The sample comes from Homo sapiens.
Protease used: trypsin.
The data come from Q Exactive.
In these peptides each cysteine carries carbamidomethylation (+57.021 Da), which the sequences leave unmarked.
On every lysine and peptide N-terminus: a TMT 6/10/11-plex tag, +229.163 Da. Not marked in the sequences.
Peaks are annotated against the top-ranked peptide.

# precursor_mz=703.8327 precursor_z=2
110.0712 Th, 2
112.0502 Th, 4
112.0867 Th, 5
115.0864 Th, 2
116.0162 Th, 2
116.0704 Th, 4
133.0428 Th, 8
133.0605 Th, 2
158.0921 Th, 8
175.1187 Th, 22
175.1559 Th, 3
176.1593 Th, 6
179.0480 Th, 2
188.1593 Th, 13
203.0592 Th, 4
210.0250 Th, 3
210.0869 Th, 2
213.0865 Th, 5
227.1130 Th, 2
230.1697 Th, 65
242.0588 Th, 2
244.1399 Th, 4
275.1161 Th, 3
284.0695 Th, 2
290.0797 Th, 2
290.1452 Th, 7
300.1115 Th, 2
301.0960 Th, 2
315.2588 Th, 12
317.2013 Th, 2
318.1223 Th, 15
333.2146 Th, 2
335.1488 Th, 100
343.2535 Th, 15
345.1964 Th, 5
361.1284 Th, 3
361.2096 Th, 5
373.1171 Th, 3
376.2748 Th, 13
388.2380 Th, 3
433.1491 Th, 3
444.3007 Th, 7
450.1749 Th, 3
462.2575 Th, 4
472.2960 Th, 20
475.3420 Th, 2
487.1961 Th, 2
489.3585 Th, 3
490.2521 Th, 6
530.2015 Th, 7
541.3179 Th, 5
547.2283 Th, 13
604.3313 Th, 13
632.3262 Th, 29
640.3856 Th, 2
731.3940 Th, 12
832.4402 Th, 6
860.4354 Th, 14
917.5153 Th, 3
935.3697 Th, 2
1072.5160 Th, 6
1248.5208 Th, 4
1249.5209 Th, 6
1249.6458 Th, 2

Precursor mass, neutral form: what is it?
Neutral mass = 2 × (m/z − 1.00728) = 1405.651 Da.

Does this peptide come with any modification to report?
Yes. To report: deamidation on N7.

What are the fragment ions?
175.1187: y1
335.1488: y2
450.1749: y3
547.2283: y4
935.3697: y7
343.2535: b1
472.2960: b2
632.3262: b3
731.3940: b4
860.4354: b5
1072.5160: b7
158.0921: y1-NH3
318.1223: y2-NH3
433.1491: y3-NH3
530.2015: y4-NH3
315.2588: a1
444.3007: a2
604.3313: a3
832.4402: a5
213.0865: PN(deam) internal
290.0797: EC internal
373.1171: PN(deam)C internal
112.0867: imm(R-NH3)
133.0428: imm(C(cam))
230.1697: cleaved tag

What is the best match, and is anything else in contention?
{"LECVEPN(deam)CR": "99%"}

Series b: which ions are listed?
b1, b2, b3, b4, b5 and b7.